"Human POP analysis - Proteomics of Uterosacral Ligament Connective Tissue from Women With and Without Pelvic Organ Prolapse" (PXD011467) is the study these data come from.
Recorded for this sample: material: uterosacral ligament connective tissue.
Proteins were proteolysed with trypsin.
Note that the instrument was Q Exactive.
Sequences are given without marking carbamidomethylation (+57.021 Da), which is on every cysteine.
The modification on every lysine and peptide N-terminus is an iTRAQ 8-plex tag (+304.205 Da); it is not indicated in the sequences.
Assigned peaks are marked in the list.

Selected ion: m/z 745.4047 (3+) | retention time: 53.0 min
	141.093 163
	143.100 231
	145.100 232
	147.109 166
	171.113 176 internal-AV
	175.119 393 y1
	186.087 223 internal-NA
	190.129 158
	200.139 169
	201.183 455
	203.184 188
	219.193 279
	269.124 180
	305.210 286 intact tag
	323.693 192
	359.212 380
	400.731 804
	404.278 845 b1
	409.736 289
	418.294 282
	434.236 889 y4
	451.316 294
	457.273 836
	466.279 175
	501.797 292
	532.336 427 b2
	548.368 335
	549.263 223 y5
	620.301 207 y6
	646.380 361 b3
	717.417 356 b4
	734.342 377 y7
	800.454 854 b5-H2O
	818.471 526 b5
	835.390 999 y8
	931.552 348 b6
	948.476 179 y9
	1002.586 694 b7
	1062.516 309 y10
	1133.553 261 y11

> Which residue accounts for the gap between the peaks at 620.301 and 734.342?
The gap amounts to 114.041; the matching residue is asparagine (N) at residue mass 114.043.

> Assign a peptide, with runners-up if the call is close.
VQNATLAVANITNADSATR 99%

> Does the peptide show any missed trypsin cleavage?
No site was missed.

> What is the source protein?
Stomatin (STOM, P27105), residues 126 to 144.